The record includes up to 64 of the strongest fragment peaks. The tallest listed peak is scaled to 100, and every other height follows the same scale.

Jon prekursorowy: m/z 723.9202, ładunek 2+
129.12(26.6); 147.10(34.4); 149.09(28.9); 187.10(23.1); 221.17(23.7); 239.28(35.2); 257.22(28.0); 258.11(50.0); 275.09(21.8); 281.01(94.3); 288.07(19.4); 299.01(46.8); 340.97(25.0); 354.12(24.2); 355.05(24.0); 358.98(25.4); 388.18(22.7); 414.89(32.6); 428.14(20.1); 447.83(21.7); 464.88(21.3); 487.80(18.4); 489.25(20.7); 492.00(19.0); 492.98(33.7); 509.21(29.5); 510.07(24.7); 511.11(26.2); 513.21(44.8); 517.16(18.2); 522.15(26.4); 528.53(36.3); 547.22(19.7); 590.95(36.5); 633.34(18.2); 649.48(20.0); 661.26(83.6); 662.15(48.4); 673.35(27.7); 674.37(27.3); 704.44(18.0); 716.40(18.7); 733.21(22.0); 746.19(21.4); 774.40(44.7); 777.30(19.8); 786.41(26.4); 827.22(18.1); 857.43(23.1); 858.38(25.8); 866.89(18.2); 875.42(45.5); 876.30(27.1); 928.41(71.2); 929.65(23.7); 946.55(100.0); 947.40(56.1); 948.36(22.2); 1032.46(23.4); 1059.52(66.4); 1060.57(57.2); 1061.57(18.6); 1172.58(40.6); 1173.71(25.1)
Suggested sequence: (-17.03)-QLLGEHLTAILQK
Estimated probability: 0.99
Runners-up: none close
Theoretical neutral mass: 1445.8242 Da; Cleavages seen: 7 of 12; Measured neutral mass: 1445.826 Da; Stretches of unproven order: Q1-H6
Fragment annotation: 147.10: y1; 258.11: y2-NH3; 275.09: y2; 388.18: y3; 661.26: b6; 673.35: y6; 774.40: b7; 786.41: y7; 857.43: b8-H2O; 858.38: b8-NH3; 875.42: b8; 876.30: b8 isotope; 928.41: b9-H2O; 946.55: b9; 947.40: b9 isotope; 1059.52: b10; 1172.58: b11; 1173.71: b11 isotope

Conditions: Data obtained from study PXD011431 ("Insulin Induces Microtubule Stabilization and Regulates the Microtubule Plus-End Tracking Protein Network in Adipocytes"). Organisms in this study: Rattus norvegicus and Mus musculus. The study asks how insulin regulates microtubules and the plus-end tracking protein network, centred on CLASP2 and G2L1, in 3T3-L1 adipocytes. Targeted phosphoproteomics of immunoprecipitated proteins in insulin-treated versus untreated cells, and G2L1 interactome studies, were done by gel-based LC-MS. Fragment masses are of low resolution, good to about 0.5 m/z.